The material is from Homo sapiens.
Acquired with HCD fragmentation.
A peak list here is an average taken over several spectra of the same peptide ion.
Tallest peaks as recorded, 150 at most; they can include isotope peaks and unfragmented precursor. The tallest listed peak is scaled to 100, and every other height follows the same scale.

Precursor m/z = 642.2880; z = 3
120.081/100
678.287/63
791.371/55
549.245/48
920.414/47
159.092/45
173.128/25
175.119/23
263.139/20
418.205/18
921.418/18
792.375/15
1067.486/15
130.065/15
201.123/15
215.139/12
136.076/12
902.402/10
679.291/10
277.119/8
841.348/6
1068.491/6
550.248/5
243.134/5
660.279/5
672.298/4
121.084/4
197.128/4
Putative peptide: ISGNEGNWFEIEMNER (prob. 99%)
Molecular formula: C82H121N23O29S
Calculated mass: 1923.8421 Da
Explained intensity: 92%
Bond coverage: 9 of 15
Protein: Desmoglein-1 (DSG1, Q02413)
Location: 310-325
Ions assigned: 120.08 = immonium F, 121.08 = immonium F iso1, 159.09 = immonium W, 173.13 = a2, 175.12 = y1, 201.12 = b2, 215.14 = internal-EI-CO, 243.13 = internal-EI, 277.12 = internal-FE, 418.21 = y3, 549.25 = y4, 550.25 = y4 iso1, 660.28 = y5-H2O, 672.30 = b7, 678.29 = y5, 679.29 = y5 iso1, 791.37 = y6, 792.38 = y6 iso1, 841.35 = b8-NH3, 902.40 = y7-H2O, 920.41 = y7, 921.42 = y7 iso1, 1067.49 = y8, 1068.49 = y8 iso1